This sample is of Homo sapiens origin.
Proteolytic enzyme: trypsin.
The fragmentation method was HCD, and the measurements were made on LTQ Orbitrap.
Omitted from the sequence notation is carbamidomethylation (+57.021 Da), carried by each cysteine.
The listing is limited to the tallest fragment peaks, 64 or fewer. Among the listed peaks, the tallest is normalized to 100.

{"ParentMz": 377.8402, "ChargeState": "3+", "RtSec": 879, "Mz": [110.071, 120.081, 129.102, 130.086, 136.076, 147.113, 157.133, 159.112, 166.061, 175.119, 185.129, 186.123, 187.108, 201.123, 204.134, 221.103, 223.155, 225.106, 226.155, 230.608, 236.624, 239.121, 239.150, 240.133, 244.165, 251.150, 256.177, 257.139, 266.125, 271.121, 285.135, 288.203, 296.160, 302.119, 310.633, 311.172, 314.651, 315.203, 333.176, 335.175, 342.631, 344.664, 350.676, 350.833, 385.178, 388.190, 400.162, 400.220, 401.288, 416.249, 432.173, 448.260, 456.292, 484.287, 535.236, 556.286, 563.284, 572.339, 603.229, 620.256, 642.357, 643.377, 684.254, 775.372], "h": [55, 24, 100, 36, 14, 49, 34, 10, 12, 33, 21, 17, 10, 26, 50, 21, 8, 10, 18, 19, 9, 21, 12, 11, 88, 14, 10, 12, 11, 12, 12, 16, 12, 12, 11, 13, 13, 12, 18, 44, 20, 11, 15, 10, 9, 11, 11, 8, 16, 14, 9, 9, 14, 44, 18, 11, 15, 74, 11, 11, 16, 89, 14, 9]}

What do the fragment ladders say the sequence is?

Precursor: m/z 377.8402; charge: 3+; neutral mass: 1130.499 Da.

y series (read from the C-terminus; start 19.018, water plus a proton):
y1 147.113: +128.095 = K
y2 204.134: +57.021 = G
y3 335.175: +131.041 = M
y4 448.260: +113.085 = L/I
y5 563.284: +115.024 = D
Difference between MH+ and the last y ion: 568.22 = residues left unassigned

Take a proton (1.007) as the start and read the b series from the N-terminus:
b ion 432.173: +431.166 = residues left unassigned
b ion 684.254: +252.081 = a gap that may be D + H (this step gives no order)

b 432.173 plus y 563.284 differs from the neutral mass plus two protons by 137.06 = H

Reading, N- to C-terminus: {431.166}HDLMGK (unresolved stretches are given as masses). Read L as L or I.

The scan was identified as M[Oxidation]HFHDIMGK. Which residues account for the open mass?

- M[Oxidation]HF: calculated 431.163, observed 431.166
Peptide mass: 1130.500 Da (calculated).

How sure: 95%
Annotation: 129.102 [y(1)-H2O] | 110.071 [Imm-H] | 204.134 [y(2)] | 147.113 [y(1)] | 335.175 [y(3)] | 130.086 [y(1)-NH3] | 120.081 [Imm-F] | 221.103 [b(2)-CH4SO] | 342.631 [b(5)^2] | 186.123 [y(2)-H2O] | 563.284 [y(5)] | 350.676 [y(6)^2] | 684.254 [b(5)] | 620.256 [b(5)-CH4SO] | 400.162 [internal-FHD] | 187.108 [y(2)-NH3] | 432.173 [b(3)] | 448.260 [y(4)]